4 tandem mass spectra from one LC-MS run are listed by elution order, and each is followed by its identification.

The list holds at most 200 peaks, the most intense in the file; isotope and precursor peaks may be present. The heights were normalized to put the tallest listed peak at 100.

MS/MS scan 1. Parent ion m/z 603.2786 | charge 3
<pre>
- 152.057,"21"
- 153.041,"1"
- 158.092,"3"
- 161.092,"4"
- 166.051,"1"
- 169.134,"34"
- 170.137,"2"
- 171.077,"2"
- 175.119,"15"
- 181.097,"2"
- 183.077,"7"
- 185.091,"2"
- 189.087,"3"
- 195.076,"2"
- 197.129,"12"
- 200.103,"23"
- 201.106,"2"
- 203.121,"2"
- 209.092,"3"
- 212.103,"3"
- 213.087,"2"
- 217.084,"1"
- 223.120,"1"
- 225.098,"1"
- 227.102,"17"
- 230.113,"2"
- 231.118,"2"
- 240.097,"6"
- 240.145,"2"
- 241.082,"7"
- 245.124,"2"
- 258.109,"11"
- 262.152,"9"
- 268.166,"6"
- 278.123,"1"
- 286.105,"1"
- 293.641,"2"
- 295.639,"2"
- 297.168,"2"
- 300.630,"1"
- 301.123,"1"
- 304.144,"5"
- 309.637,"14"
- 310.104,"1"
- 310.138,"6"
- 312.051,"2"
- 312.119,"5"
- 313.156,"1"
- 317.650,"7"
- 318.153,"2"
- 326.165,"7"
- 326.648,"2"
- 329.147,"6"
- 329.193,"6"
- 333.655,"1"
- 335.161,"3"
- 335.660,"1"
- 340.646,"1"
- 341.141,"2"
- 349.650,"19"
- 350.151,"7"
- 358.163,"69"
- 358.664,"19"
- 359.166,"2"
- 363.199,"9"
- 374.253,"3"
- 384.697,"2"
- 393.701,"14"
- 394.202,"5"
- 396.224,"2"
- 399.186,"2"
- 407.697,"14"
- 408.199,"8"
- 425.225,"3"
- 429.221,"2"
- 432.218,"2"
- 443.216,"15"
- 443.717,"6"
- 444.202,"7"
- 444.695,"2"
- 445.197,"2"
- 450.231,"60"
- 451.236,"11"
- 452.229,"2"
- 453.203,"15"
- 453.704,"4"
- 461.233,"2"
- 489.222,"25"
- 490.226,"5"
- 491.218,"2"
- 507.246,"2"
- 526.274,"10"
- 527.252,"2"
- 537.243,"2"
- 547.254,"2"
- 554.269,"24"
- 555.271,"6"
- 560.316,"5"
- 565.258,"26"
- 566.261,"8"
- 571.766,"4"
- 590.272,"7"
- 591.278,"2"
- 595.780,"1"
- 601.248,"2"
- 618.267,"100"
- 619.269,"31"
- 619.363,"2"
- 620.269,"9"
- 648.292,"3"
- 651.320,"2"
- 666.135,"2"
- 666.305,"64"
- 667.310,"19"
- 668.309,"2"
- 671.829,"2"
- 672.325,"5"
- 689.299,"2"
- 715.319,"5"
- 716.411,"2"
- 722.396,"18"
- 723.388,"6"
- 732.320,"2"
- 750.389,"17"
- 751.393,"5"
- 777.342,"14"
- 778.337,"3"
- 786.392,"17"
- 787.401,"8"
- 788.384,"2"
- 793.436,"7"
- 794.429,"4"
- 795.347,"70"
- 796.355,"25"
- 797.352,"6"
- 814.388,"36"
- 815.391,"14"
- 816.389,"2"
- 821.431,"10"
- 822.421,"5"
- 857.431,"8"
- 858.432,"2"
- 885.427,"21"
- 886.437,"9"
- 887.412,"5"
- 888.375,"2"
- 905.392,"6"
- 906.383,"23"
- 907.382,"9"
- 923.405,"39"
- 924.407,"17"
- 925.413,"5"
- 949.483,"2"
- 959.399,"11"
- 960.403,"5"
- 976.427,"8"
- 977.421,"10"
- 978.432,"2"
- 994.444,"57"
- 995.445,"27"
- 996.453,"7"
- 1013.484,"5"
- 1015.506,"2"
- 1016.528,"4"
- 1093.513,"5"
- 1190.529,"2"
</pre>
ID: M[+15.9949]RGQEPVAQETDSTSR
How sure: 99%
Elemental formula: C70H118N24O30S; Mass error: -1.5 ppm; Backbone bonds with an ion: 14 of 15; Species: Ruegeria pomeroyi; Measured neutral mass: 1806.814 Da
Interpreted peaks: 158.092 = y1-NH3 | 161.092 = internal ST-CO | 169.134 = internal PV-CO | 170.137 = internal PV-CO M+1 | 171.077 = internal ST-H2O | 175.119 = y1 | 189.087 = internal ST | 197.129 = internal PV | 200.103 = internal AQ | 201.106 = internal AQ M+1 | 209.092 = internal EP-H2O | 217.084 = internal TD | 227.102 = internal EP | 230.113 = internal QE-CO | 240.097 = internal QE-H2O | 240.145 = b2-CH4SO | 245.124 = y2-NH3 | 258.109 = internal QE | 262.152 = y2 | 268.166 = internal PVA | 297.168 = b3-CH4SO | 300.630 = b5-H2O 2+ | 301.123 = b5-NH3 2+ | 304.144 = b2 | 309.637 = b5 2+ | 310.138 = b5 2+ M+1 | 329.147 = internal AQE | 333.655 = y6 2+ | 349.650 = b6-NH3 2+ | 350.151 = b6-NH3 2+ M+1 | 358.163 = b6 2+ | 358.664 = b6 2+ M+1 | 359.166 = b6 2+ M+2 | 363.199 = y3 | 396.224 = internal PVAQ | 399.186 = b7-NH3 2+ | 407.697 = b7 2+ | 408.199 = b7 2+ M+1 | 425.225 = b4-CH4SO | 432.218 = y4-H2O | 443.216 = b8 2+ | 443.717 = b8 2+ M+1 | 450.231 = y4 | 451.236 = y4 M+1 | 453.203 = y8-H2O 2+ | 453.704 = y8-H2O 2+ M+1 | 489.222 = b4 | 490.226 = b4 M+1 | 507.246 = b9 2+ | 547.254 = y10 2+ | 554.269 = y15 3+ | 565.258 = y5 | 566.261 = y5 M+1 | 571.766 = b10 2+ | 590.272 = a5 | 591.278 = a5 M+1 | 595.780 = y11 2+ | 618.267 = b5 | 619.269 = b5 M+1 | 620.269 = b5 M+2 | 648.292 = y6-H2O | 651.320 = b6-CH4SO | 666.305 = y6 | 667.310 = y6 M+1 | 668.309 = y6 M+2 | 715.319 = b6 | 750.389 = b7-CH4SO | 751.393 = b7-CH4SO M+1 | 777.342 = y7-H2O | 786.392 = a7 | 787.401 = a7 M+1 | 795.347 = y7 | 796.355 = y7 M+1 | 797.352 = y7 M+2 | 814.388 = b7 | 815.391 = b7 M+1 | 816.389 = b7 M+2 | 821.431 = b8-CH4SO | 857.431 = a8 | 858.432 = a8 M+1 | 885.427 = b8 | 886.437 = b8 M+1 | 905.392 = y8-H2O | 906.383 = y8-NH3 | 907.382 = y8-NH3 M+1 | 923.405 = y8 | 924.407 = y8 M+1 | 925.413 = y8 M+2 | 949.483 = b9-CH4SO | 976.427 = y9-H2O | 977.421 = y9-NH3 | 978.432 = y9-NH3 M+1 | 994.444 = y9 | 995.445 = y9 M+1 | 996.453 = y9 M+2 | 1013.484 = b9 | 1093.513 = y10

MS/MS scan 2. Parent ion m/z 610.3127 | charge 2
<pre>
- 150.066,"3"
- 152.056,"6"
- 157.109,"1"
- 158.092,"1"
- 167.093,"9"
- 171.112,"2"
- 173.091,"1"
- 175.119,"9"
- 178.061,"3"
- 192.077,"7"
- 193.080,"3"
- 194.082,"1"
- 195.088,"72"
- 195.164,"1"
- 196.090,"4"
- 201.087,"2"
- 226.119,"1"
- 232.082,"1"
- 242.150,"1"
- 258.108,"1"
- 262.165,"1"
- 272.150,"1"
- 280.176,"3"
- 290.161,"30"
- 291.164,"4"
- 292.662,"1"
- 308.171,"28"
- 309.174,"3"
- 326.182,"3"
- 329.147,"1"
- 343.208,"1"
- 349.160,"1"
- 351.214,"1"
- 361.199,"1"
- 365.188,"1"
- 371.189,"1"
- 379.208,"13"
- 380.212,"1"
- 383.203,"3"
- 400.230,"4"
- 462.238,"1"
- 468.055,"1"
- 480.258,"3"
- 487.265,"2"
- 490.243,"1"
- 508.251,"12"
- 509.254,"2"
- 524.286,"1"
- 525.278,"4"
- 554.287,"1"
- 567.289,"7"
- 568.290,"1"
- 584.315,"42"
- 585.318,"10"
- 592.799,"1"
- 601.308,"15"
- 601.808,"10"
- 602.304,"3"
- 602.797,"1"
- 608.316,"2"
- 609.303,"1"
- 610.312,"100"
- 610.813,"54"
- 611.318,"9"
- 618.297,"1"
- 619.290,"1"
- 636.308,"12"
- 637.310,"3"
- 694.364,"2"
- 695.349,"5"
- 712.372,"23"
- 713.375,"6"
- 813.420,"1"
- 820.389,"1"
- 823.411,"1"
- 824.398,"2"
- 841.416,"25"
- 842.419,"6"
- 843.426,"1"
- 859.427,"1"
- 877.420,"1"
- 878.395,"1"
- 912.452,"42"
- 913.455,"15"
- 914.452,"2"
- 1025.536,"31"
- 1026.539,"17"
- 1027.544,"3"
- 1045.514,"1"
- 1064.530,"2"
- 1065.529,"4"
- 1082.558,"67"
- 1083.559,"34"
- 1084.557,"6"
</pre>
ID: HGLAEQPSGPAR
How sure: 99%
Elemental formula: C51H82N18O17; Mass error: +0.3 ppm; Backbone bonds with an ion: 10 of 11; Species: Ruegeria pomeroyi; Measured neutral mass: 1218.611 Da
Interpreted peaks: 157.109 = y1-H2O | 158.092 = y1-NH3 | 167.093 = a2 | 171.112 = internal GL | 173.091 = internal AE-CO | 175.119 = y1 | 195.088 = b2 | 196.090 = b2 M+1 | 201.087 = internal AE | 226.119 = internal QP | 242.150 = internal GLA | 258.108 = internal EQ | 280.176 = a3 | 290.161 = b3-H2O | 291.164 = b3-H2O M+1 | 292.662 = y6 2+ | 308.171 = b3 | 309.174 = b3 M+1 | 326.182 = y3-NH3 | 329.147 = internal AEQ | 343.208 = y3 | 351.214 = a4 | 361.199 = b4-H2O | 371.189 = internal GLAE | 379.208 = b4 | 380.212 = b4 M+1 | 383.203 = y4-NH3 | 400.230 = y4 | 480.258 = a5 | 487.265 = y5 | 490.243 = b5-H2O | 508.251 = b5 | 509.254 = b5 M+1 | 567.289 = y6-NH3 | 568.290 = y6-NH3 M+1 | 584.315 = y6 | 585.318 = y6 M+1 | 601.308 = p-H2O 2+ | 601.808 = p-H2O 2+ M+1 | 608.316 = a6 | 610.312 = p 2+ | 610.813 = p 2+ M+1 | 611.318 = p 2+ M+2 | 618.297 = b6-H2O | 636.308 = b6 | 637.310 = b6 M+1 | 694.364 = y7-H2O | 695.349 = y7-NH3 | 712.372 = y7 | 713.375 = y7 M+1 | 820.389 = b8 | 823.411 = y8-H2O | 841.416 = y8 | 842.419 = y8 M+1 | 843.426 = y8 M+2 | 877.420 = b9 | 912.452 = y9 | 913.455 = y9 M+1 | 914.452 = y9 M+2 | 1025.536 = y10 | 1026.539 = y10 M+1 | 1027.544 = y10 M+2 | 1045.514 = b11 | 1065.529 = y11-NH3 | 1082.558 = y11 | 1083.559 = y11 M+1 | 1084.557 = y11 M+2

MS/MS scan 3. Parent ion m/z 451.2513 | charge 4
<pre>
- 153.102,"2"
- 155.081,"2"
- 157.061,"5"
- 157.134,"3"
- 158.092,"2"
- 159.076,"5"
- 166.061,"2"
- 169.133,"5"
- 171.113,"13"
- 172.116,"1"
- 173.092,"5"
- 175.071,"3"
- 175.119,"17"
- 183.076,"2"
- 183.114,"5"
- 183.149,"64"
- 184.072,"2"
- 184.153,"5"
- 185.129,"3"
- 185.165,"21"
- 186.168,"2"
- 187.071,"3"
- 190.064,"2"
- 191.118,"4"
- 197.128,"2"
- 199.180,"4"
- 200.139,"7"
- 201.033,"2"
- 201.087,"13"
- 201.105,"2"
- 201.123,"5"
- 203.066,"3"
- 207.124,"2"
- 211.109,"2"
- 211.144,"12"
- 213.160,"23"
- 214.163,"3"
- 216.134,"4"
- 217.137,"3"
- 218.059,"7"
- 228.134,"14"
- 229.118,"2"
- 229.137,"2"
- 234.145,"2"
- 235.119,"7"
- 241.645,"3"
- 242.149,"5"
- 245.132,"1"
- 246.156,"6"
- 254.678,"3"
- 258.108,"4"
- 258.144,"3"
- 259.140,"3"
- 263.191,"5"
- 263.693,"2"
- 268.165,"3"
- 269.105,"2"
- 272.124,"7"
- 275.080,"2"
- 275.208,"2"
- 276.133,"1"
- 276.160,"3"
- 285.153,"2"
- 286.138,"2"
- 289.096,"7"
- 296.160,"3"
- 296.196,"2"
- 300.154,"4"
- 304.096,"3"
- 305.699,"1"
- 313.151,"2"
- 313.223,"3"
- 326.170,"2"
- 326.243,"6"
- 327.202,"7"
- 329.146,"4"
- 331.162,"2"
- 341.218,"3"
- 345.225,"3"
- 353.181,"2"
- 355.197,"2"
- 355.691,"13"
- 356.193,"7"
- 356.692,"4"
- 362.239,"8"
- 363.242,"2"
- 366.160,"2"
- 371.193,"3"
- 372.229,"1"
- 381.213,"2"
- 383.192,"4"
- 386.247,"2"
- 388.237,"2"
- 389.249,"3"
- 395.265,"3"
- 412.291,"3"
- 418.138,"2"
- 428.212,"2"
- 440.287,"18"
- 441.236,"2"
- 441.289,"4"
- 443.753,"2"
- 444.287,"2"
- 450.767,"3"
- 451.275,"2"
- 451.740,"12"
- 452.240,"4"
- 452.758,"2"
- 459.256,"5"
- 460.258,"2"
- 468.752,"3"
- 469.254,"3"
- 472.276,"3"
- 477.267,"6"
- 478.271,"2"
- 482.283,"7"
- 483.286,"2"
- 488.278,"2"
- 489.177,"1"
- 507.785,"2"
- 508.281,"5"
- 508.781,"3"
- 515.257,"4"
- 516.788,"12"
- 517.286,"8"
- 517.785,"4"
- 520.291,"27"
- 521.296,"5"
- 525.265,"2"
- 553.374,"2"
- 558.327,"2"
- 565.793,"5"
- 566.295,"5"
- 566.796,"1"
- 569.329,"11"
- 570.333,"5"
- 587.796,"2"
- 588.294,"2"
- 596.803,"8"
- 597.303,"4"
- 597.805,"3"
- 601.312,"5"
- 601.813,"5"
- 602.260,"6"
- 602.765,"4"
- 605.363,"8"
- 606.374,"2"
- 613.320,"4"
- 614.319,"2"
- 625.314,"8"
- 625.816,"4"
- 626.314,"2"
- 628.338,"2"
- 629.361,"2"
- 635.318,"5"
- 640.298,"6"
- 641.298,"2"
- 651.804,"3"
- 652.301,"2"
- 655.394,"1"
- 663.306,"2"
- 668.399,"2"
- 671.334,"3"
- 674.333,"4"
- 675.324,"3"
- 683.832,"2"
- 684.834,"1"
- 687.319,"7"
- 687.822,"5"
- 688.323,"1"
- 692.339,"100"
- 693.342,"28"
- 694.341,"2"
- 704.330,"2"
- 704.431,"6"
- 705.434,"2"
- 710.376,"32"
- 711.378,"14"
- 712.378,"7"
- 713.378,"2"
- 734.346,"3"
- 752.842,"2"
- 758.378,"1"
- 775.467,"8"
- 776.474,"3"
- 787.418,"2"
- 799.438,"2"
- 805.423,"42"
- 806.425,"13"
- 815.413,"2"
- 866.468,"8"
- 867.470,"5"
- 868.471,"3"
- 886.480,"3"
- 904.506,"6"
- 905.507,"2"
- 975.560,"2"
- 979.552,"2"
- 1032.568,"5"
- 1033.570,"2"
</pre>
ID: IVLNIGC[+57.0215]GAEAVKDSKK
How sure: 98%
Elemental formula: C77H136N22O25S; Mass error: -0.4 ppm; Backbone bonds with an ion: 14 of 16; Species: Ruegeria pomeroyi; Measured neutral mass: 1800.976 Da
Interpreted peaks: 185.165 = a2 | 186.168 = a2 M+1 | 213.160 = b2 | 214.163 = b2 M+1 | 275.208 = y2 | 326.243 = b3 | 362.239 = y3 | 363.242 = y3 M+1 | 388.237 = y7 2+ | 412.291 = a4 | 440.287 = b4 | 441.289 = b4 M+1 | 443.753 = y8-H2O 2+ | 459.256 = y4-H2O | 460.258 = y4-H2O M+1 | 477.267 = y4 | 478.271 = y4 M+1 | 488.278 = y9 2+ | 507.785 = y10-H2O 2+ | 516.788 = y10 2+ | 517.286 = y10 2+ M+1 | 517.785 = y10 2+ M+2 | 553.374 = b5 | 587.796 = y11-H2O 2+ | 588.294 = y11-NH3 2+ | 596.803 = y11 2+ | 597.303 = y11 2+ M+1 | 597.805 = y11 2+ M+2 | 605.363 = y5 | 625.314 = y12 2+ | 625.816 = y12 2+ M+1 | 626.314 = y12 2+ M+2 | 704.431 = y6 | 705.434 = y6 M+1 | 775.467 = y7 | 776.474 = y7 M+1 | 904.506 = y8 | 905.507 = y8 M+1 | 1032.568 = y10 | 1033.570 = y10 M+1

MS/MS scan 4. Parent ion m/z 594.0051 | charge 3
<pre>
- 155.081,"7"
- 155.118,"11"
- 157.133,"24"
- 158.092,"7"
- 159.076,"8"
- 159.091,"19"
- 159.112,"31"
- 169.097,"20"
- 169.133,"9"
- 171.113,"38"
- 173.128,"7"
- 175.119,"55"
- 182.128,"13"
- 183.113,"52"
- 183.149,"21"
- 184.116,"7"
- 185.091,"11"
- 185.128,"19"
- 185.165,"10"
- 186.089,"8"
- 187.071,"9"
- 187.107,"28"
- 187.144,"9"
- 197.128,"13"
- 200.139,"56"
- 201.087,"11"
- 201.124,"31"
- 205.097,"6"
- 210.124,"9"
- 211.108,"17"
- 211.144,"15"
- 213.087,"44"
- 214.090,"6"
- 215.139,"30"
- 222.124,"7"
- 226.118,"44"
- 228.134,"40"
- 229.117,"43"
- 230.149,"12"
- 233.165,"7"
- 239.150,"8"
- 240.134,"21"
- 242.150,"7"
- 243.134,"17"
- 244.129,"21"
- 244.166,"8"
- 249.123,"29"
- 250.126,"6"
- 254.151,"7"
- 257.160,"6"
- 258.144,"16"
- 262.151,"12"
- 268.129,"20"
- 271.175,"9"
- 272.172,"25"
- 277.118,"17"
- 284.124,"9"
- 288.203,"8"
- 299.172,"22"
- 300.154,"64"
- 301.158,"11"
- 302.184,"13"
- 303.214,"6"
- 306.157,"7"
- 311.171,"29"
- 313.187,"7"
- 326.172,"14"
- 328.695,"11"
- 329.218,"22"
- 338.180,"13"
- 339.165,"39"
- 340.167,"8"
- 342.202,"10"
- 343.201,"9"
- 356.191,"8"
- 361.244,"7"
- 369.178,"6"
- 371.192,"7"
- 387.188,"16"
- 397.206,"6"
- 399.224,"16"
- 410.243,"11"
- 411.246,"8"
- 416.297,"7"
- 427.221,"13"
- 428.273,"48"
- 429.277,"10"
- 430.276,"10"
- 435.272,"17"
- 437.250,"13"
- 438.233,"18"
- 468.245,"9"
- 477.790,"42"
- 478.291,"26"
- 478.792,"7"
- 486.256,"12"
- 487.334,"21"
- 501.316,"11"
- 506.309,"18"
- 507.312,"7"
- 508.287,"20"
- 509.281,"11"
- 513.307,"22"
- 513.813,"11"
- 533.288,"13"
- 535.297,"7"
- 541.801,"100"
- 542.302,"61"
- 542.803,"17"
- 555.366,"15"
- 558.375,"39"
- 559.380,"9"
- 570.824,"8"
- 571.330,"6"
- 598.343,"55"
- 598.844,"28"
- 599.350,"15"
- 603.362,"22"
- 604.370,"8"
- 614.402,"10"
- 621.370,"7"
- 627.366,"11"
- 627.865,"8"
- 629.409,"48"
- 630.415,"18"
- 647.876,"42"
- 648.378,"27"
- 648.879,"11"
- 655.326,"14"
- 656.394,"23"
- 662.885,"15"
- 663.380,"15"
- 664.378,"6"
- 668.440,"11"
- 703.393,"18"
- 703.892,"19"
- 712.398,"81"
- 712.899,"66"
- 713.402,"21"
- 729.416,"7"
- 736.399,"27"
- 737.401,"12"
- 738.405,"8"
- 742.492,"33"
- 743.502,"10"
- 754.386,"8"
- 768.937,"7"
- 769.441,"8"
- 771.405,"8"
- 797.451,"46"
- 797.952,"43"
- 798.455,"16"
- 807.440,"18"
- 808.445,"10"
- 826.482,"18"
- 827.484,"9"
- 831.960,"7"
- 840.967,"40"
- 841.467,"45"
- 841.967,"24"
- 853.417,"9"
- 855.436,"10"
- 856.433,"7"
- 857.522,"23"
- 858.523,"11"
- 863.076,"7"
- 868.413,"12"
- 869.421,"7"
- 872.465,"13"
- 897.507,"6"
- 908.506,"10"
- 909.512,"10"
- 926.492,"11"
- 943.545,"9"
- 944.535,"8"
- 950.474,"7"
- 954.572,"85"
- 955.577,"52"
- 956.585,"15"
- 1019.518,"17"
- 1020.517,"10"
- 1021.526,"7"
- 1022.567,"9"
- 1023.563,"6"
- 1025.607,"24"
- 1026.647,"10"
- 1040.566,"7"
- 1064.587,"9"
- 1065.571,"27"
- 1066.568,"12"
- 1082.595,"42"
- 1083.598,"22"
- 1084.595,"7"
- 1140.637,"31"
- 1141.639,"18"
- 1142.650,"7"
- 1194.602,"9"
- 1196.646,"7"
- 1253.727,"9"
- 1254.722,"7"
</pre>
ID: VSGIEVLPITDLDRPR
How sure: 99%
Elemental formula: C78H134N22O25; Mass error: +2.5 ppm; Backbone bonds with an ion: 13 of 15; Species: Ruegeria pomeroyi; Measured neutral mass: 1778.993 Da
Interpreted peaks: 158.092 = y1-NH3 | 159.112 = a2 | 169.097 = b2-H2O | 175.119 = y1 | 187.107 = b2 | 226.118 = b3-H2O | 240.134 = internal SGI-H2O | 244.129 = b3 | 258.144 = internal SGI | 272.172 = y2 | 300.154 = internal GIE | 301.158 = internal GIE M+1 | 328.695 = y5 2+ | 342.202 = internal IEV | 387.188 = internal SGIE | 399.224 = internal GIEV | 427.221 = internal PITD | 428.273 = y3 | 429.277 = y3 M+1 | 468.245 = b5-H2O | 486.256 = b5 | 533.288 = y9-NH3 2+ | 541.801 = y9 2+ | 542.302 = y9 2+ M+1 | 542.803 = y9 2+ M+2 | 598.343 = y10 2+ | 598.844 = y10 2+ M+1 | 599.350 = y10 2+ M+2 | 647.876 = y11 2+ | 648.378 = y11 2+ M+1 | 648.879 = y11 2+ M+2 | 655.326 = internal PITDLD | 703.393 = y12-H2O 2+ | 703.892 = y12-H2O 2+ M+1 | 712.398 = y12 2+ | 712.899 = y12 2+ M+1 | 713.402 = y12 2+ M+2 | 754.386 = y6-NH3 | 768.937 = y13 2+ | 769.441 = y13 2+ M+1 | 771.405 = y6 | 797.451 = y14 2+ | 797.952 = y14 2+ M+1 | 798.455 = y14 2+ M+2 | 831.960 = y15-H2O 2+ | 840.967 = y15 2+ | 841.467 = y15 2+ M+1 | 841.967 = y15 2+ M+2 | 855.436 = y7-NH3 | 856.433 = y7-NH3 M+1 | 872.465 = y7 | 1064.587 = y9-H2O | 1065.571 = y9-NH3 | 1066.568 = y9-NH3 M+1 | 1082.595 = y9 | 1083.598 = y9 M+1 | 1084.595 = y9 M+2
Another precursor seems to contribute: QVGAVALDAPDLAAALRK [z=3] - 228.134 = b2 | 303.214 = y2 | 356.191 = b4 | 416.297 = y3 | 487.334 = y4 | 558.375 = y5 | 629.409 = y6 | 742.492 = y7 | 857.522 = y8 | 954.572 = y9 | 1025.607 = y10 | 1140.637 = y11 | 1253.727 = y12

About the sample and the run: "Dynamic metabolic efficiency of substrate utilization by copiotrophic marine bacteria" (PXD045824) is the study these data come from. Organisms in this study: Alteromonas macleodii and Ruegeria pomeroyi DSS-3. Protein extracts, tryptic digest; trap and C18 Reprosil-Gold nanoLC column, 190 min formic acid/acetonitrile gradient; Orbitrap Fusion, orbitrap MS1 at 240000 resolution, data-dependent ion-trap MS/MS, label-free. Sample conditions: strain: DSS-3; material: cells; medium: glucose + acetate. enzyme=trypsin. Acquisition instrument: Orbitrap Fusion.